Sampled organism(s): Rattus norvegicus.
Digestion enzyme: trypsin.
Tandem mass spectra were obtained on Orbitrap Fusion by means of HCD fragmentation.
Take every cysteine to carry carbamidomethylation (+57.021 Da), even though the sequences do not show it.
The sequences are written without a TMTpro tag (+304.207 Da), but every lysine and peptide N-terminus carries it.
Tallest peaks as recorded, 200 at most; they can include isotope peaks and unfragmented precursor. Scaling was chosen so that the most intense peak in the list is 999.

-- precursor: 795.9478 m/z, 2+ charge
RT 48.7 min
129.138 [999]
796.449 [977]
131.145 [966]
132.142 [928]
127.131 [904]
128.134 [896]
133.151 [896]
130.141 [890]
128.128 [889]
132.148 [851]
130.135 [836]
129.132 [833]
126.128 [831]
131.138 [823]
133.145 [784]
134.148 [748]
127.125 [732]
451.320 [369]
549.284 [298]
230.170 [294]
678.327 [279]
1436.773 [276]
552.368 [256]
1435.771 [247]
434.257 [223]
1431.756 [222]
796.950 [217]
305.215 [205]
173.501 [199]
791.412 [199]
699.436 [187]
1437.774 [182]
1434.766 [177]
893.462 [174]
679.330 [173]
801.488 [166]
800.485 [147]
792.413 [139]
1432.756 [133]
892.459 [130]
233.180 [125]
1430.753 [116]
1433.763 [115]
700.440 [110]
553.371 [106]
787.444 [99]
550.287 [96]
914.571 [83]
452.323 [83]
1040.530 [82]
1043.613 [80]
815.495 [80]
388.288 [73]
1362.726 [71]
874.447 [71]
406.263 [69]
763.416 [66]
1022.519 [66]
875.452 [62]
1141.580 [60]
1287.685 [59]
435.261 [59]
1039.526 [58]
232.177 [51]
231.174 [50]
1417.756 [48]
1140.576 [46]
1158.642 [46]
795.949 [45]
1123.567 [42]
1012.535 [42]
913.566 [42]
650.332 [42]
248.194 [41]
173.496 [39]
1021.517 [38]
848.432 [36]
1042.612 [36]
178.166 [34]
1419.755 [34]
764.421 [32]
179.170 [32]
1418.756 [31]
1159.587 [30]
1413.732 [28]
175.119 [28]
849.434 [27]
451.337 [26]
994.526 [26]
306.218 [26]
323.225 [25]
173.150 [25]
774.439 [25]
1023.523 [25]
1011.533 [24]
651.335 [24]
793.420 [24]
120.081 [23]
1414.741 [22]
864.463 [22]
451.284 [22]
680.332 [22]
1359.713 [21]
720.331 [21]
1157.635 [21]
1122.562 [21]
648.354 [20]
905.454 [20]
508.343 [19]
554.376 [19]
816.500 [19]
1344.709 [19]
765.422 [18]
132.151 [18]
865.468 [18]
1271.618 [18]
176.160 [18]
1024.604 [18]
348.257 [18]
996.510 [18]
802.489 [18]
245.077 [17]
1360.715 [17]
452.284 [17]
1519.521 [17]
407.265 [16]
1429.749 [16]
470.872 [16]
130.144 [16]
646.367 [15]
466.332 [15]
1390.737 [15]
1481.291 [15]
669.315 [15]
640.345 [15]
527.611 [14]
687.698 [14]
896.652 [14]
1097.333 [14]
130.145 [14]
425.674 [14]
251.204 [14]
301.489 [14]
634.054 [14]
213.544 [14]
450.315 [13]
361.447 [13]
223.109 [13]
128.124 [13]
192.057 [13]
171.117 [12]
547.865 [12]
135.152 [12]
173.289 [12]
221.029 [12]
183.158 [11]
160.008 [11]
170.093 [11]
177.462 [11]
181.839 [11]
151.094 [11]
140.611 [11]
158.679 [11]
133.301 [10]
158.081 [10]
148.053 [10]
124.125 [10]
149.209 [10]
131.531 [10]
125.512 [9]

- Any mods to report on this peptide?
  Modifications to report: none.

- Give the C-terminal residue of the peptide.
  Lysine (K).

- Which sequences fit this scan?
  EDELTFTK (prob. 99%)

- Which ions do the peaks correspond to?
  120.081 -> imm. F | 126.128 -> reporter | 127.125 -> reporter | 127.131 -> reporter | 128.124 -> reporter | 128.128 -> reporter | 128.134 -> reporter | 129.132 -> reporter | 129.138 -> reporter | 130.135 -> reporter | 130.141 -> reporter | 130.144 -> reporter | 130.145 -> reporter | 131.138 -> reporter | 131.145 -> reporter | 132.142 -> reporter | 132.148 -> reporter | 132.151 -> reporter | 133.145 -> reporter | 133.151 -> reporter | 134.148 -> reporter | 135.152 -> reporter | 305.215 -> cleaved tag | 306.218 -> cleaved tag isotope | 406.263 -> a1 | 407.265 -> a1 isotope | 434.257 -> b1 | 435.261 -> b1 isotope | 451.320 -> y1 | 452.323 -> y1 isotope | 549.284 -> b2 | 550.287 -> b2 isotope | 552.368 -> y2 | 553.371 -> y2 isotope | 554.376 -> y2 2nd isotope | 650.332 -> a3 | 651.335 -> a3 isotope | 678.327 -> b3 | 679.330 -> b3 isotope | 680.332 -> b3 2nd isotope | 699.436 -> y3 | 700.440 -> y3 isotope | 763.416 -> a4 | 764.421 -> a4 isotope | 765.422 -> a4 2nd isotope | 791.412 -> b4 | 792.413 -> b4 isotope | 793.420 -> b4 2nd isotope | 795.949 -> parent++ | 800.485 -> y4 | 864.463 -> a5 | 865.468 -> a5 isotope | 874.447 -> b5-H2O | 875.452 -> b5-H2O isotope | 892.459 -> b5 | 913.566 -> y5 | 1011.533 -> a6 | 1021.517 -> b6-H2O | 1024.604 -> y6-H2O | 1039.526 -> b6 | 1042.612 -> y6 | 1122.562 -> b7-H2O | 1140.576 -> b7 | 1141.580 -> b7 isotope | 1157.635 -> y7